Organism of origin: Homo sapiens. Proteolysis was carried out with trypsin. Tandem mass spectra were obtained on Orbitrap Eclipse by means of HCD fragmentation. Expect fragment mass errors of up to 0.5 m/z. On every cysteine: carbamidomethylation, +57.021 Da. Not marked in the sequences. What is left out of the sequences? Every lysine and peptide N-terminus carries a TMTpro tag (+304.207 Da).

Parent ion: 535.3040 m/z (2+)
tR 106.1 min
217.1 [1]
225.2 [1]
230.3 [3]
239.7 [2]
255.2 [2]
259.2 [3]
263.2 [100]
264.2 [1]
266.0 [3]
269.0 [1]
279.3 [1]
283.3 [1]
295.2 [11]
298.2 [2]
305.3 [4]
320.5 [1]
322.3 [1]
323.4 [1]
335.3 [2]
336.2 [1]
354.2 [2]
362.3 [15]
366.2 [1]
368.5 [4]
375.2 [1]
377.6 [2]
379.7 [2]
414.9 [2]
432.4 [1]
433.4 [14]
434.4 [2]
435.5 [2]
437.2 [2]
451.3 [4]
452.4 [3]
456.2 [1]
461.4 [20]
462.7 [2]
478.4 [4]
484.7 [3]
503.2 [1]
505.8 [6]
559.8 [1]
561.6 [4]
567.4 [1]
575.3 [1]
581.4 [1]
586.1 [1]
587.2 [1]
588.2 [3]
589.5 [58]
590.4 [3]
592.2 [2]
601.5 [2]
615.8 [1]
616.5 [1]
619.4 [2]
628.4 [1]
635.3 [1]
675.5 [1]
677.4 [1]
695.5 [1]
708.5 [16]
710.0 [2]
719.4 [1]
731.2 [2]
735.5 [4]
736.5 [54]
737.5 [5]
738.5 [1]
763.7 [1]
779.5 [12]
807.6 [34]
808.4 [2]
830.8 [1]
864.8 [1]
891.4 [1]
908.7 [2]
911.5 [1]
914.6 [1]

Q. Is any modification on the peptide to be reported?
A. Modifications to report: none.

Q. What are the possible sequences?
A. GVQFAPF
Posterior probability: 85%
Also possible: another sequence or form (prob. 15%)

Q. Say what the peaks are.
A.
y2 263.2
y6 708.5
b1 362.3
b2 461.4
b3 589.5
b4 736.5
b5 807.6
a2 433.4
a3 561.6
a5 779.5
b3 isotope 590.4
b4 isotope 737.5
b5 isotope 808.4

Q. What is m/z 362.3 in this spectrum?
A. The ion observed at m/z 362.3 is b1. It represents the first residue (G), charge 1+.